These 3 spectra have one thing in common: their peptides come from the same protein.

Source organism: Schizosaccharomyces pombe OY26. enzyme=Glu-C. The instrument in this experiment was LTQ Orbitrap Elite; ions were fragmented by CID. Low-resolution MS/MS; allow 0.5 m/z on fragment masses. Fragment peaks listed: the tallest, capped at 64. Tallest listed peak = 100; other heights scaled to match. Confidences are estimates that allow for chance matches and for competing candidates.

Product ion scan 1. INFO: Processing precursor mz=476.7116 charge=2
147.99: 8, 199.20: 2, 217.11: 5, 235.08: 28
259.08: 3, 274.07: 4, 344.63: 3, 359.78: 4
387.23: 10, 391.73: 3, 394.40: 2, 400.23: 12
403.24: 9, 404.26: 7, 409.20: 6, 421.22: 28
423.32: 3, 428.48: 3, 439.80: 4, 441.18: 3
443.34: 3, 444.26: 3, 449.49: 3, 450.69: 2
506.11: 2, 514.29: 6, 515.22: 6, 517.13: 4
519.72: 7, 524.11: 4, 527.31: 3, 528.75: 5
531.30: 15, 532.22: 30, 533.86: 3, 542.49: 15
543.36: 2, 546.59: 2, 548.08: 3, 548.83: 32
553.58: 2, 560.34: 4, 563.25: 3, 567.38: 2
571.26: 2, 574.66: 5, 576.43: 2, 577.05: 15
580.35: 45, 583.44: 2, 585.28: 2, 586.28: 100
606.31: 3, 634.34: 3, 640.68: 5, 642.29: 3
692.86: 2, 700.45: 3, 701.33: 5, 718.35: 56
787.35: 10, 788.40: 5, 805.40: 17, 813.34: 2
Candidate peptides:
* QFQGAWSE: 0.99
Annotation:
147.99: 8 (y1), 199.20: 2 (?), 217.11: 5 (y2-H2O), 235.08: 28 (y2)
259.08: 3 (b2-NH3), 274.07: 4 (?), 344.63: 3 (?), 359.78: 4 (?)
387.23: 10 (b3-NH3), 391.73: 3 (?), 394.40: 2 (?), 400.23: 12 (?)
403.24: 9 (y3-H2O), 404.26: 7 (?), 409.20: 6 (?), 421.22: 28 (y3)
423.32: 3 (?), 428.48: 3 (?), 439.80: 4 (?), 441.18: 3 (?)
443.34: 3 (?), 444.26: 3 (b4-NH3), 449.49: 3 (?), 450.69: 2 (?)
506.11: 2 (?), 514.29: 6 (b5-H2O), 515.22: 6 (b5-NH3), 517.13: 4 (?)
519.72: 7 (?), 524.11: 4 (?), 527.31: 3 (?), 528.75: 5 (?)
531.30: 15 (y5-H2O), 532.22: 30 (b5), 533.86: 3 (?), 542.49: 15 (?)
543.36: 2 (?), 546.59: 2 (?), 548.08: 3 (?), 548.83: 32 (?)
553.58: 2 (?), 560.34: 4 (?), 563.25: 3 (?), 567.38: 2 (?)
571.26: 2 (?), 574.66: 5 (?), 576.43: 2 (?), 577.05: 15 (?)
580.35: 45 (?), 583.44: 2 (?), 585.28: 2 (?), 586.28: 100 (?)
606.31: 3 (?), 634.34: 3 (?), 640.68: 5 (?), 642.29: 3 (?)
692.86: 2 (?), 700.45: 3 (?), 701.33: 5 (b6-NH3), 718.35: 56 (b6)
787.35: 10 (b7-H2O), 788.40: 5 (?), 805.40: 17 (b7), 813.34: 2 (?)

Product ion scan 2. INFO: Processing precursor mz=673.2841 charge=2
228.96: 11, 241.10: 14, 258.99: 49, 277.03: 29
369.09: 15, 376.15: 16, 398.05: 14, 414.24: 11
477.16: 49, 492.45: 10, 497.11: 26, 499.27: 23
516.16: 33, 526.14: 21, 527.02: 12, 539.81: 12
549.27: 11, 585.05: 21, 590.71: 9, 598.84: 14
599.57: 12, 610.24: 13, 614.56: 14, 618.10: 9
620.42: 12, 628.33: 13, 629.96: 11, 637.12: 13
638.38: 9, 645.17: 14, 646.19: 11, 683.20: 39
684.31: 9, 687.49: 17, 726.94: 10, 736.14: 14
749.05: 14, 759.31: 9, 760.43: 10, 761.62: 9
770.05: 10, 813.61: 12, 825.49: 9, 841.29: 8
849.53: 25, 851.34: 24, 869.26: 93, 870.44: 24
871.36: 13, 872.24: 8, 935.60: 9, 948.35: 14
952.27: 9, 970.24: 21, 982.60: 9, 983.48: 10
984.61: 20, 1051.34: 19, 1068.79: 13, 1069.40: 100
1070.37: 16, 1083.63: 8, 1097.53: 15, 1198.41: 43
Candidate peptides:
* M[+15.9949]SYVGEWTVEE: 0.95
Annotation:
228.96: 11 (?), 241.10: 14 (?), 258.99: 49 (y2-H2O), 277.03: 29 (y2)
369.09: 15 (?), 376.15: 16 (y3), 398.05: 14 (b3), 414.24: 11 (?)
477.16: 49 (y4), 492.45: 10 (?), 497.11: 26 (b4), 499.27: 23 (?)
516.16: 33 (?), 526.14: 21 (?), 527.02: 12 (?), 539.81: 12 (?)
549.27: 11 (?), 585.05: 21 (?), 590.71: 9 (?), 598.84: 14 (?)
599.57: 12 (?), 610.24: 13 (?), 614.56: 14 (?), 618.10: 9 (?)
620.42: 12 (?), 628.33: 13 (?), 629.96: 11 (?), 637.12: 13 (?)
638.38: 9 (?), 645.17: 14 (y5-H2O), 646.19: 11 (?), 683.20: 39 (b6)
684.31: 9 (b6 iso1), 687.49: 17 (?), 726.94: 10 (?), 736.14: 14 (?)
749.05: 14 (?), 759.31: 9 (?), 760.43: 10 (?), 761.62: 9 (?)
770.05: 10 (?), 813.61: 12 (?), 825.49: 9 (?), 841.29: 8 (a7)
849.53: 25 (?), 851.34: 24 (b7-H2O), 869.26: 93 (b7), 870.44: 24 (b7 iso1)
871.36: 13 (?), 872.24: 8 (?), 935.60: 9 (?), 948.35: 14 (y8)
952.27: 9 (b8-H2O), 970.24: 21 (b8), 982.60: 9 (?), 983.48: 10 (?)
984.61: 20 (?), 1051.34: 19 (b9-H2O), 1068.79: 13 (?), 1069.40: 100 (b9)
1070.37: 16 (b9 iso1), 1083.63: 8 (?), 1097.53: 15 (?), 1198.41: 43 (y10)

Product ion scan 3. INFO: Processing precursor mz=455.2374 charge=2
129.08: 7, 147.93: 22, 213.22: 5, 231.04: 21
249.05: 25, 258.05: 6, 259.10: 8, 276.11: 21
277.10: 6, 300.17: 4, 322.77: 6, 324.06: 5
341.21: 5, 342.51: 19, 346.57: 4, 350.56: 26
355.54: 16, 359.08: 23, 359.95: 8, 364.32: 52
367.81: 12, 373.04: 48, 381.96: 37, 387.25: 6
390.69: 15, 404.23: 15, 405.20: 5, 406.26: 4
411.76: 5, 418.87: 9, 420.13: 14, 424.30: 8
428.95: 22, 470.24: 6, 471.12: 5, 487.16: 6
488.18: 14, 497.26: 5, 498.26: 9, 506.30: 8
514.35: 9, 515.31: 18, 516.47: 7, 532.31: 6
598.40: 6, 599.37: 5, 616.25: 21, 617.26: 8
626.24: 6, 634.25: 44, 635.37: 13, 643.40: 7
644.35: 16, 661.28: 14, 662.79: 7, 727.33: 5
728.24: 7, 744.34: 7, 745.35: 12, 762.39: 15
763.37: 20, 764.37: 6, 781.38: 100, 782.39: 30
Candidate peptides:
* KFKQETE: 0.99
Annotation:
129.08: 7 (?), 147.93: 22 (y1), 213.22: 5 (?), 231.04: 21 (y2-H2O)
249.05: 25 (y2), 258.05: 6 (b2-H2O), 259.10: 8 (b2-NH3), 276.11: 21 (b2)
277.10: 6 (?), 300.17: 4 (?), 322.77: 6 (?), 324.06: 5 (?)
341.21: 5 (?), 342.51: 19 (?), 346.57: 4 (?), 350.56: 26 (?)
355.54: 16 (?), 359.08: 23 (?), 359.95: 8 (?), 364.32: 52 (?)
367.81: 12 (?), 373.04: 48 (?), 381.96: 37 (b6++), 387.25: 6 (b3-NH3)
390.69: 15 (?), 404.23: 15 (b3), 405.20: 5 (b3 iso1), 406.26: 4 (?)
411.76: 5 (?), 418.87: 9 (?), 420.13: 14 (?), 424.30: 8 (?)
428.95: 22 (?), 470.24: 6 (?), 471.12: 5 (?), 487.16: 6 (?)
488.18: 14 (y4-H2O), 497.26: 5 (?), 498.26: 9 (?), 506.30: 8 (y4)
514.35: 9 (b4-H2O), 515.31: 18 (b4-NH3), 516.47: 7 (b4-NH3 iso1), 532.31: 6 (b4)
598.40: 6 (?), 599.37: 5 (?), 616.25: 21 (y5-H2O), 617.26: 8 (?)
626.24: 6 (?), 634.25: 44 (y5), 635.37: 13 (y5 iso1), 643.40: 7 (b5-H2O)
644.35: 16 (b5-NH3), 661.28: 14 (b5), 662.79: 7 (?), 727.33: 5 (?)
728.24: 7 (?), 744.34: 7 (b6-H2O), 745.35: 12 (b6-NH3), 762.39: 15 (b6)
763.37: 20 (?), 764.37: 6 (?), 781.38: 100 (y6), 782.39: 30 (y6 iso1)

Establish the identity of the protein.
Calnexin homolog (cal1, P36581).

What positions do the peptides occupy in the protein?
QFQGAWSE (45-52), MSYVGEWTVEE (69-79), KFKQETE (533-539).

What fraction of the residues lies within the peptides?
26 of 560 residues; coverage 5%.